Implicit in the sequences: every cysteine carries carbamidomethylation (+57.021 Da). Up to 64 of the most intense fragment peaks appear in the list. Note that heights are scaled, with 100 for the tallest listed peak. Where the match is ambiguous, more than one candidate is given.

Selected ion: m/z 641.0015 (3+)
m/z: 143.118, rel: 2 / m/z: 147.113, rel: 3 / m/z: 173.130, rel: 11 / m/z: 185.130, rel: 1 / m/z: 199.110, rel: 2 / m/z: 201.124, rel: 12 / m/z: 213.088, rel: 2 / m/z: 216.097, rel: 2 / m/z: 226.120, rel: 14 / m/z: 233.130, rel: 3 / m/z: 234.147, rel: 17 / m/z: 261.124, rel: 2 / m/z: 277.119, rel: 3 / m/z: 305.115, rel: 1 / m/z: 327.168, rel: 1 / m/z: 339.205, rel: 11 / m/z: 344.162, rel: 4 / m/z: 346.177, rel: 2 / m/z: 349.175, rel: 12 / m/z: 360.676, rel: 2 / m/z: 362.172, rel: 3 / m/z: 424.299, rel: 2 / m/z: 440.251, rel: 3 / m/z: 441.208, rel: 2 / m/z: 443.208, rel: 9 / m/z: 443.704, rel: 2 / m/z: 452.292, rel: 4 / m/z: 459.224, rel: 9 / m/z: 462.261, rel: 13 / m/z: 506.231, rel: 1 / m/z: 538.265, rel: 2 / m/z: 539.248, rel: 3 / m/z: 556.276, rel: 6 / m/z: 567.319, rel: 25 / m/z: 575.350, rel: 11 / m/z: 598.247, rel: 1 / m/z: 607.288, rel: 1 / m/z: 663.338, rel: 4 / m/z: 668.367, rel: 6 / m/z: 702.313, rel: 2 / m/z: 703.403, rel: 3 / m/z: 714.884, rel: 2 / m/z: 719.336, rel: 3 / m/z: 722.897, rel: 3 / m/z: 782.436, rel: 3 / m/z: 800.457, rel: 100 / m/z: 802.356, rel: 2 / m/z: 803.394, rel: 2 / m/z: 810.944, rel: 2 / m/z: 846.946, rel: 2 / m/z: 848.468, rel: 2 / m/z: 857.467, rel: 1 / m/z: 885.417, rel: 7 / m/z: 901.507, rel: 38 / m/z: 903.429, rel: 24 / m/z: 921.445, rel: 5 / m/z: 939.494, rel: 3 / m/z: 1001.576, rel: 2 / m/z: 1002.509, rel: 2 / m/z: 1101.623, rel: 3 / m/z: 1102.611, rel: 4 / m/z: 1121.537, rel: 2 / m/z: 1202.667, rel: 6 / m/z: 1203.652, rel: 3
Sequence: LSGSNPYTTVTPQIIN[Deamidated]SK (99%)
Modifications: deamidation on N16 | Chemical formula: C84H137N21O30 | Monoisotopic mass: 1919.9840 Da | Mass error: -0.7 ppm | Share of listed intensity explained: 84% | Protein match: Alpha-actinin-4 (ACTN4, O43707)
Peaks accounted for: 147.113 is y1, 173.130 is a2, 199.110 is internal TP, 201.124 is b2, 226.120 is internal PQ, 233.130 is internal PY-CO, 234.147 is y2, 261.124 is internal PY, 327.168 is b4-H2O, 339.205 is internal PQI, 344.162 is internal PYT-H2O, 349.175 is y3, 362.172 is internal PYT, 440.251 is internal TPQI, 441.208 is b5-H2O, 452.292 is internal PQII, 459.224 is b5, 462.261 is y4, 538.265 is b6-H2O, 539.248 is b6-NH3, 556.276 is b6, 567.319 is internal PQIIN[Deamidated], 575.350 is y5, 663.338 is internal PYTTVT, 702.313 is b7-NH3, 703.403 is y6, 719.336 is b7, 722.897 is y13-H2O²⁺, 782.436 is y7-H2O, 800.457 is y7, 901.507 is y8, 903.429 is b9-H2O, 921.445 is b9, 1002.509 is b10-H2O, 1101.623 is y10, 1202.667 is y11

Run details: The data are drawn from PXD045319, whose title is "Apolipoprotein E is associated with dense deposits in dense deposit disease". The sample under study is from Homo sapiens. The study compares the glomerular proteome of two forms of C3 glomerulopathy, dense deposit disease and C3 glomerulonephritis, to explain why deposits appear dense only in dense deposit disease. Glomeruli were laser-microdissected from kidney biopsies of patient cases and controls and analysed by label-free LC-MS/MS. Recorded for this sample: material: laser-microdissected glomeruli (FFPE kidney biopsy); clinical group: C3 glomerulonephritis. The protease here was trypsin.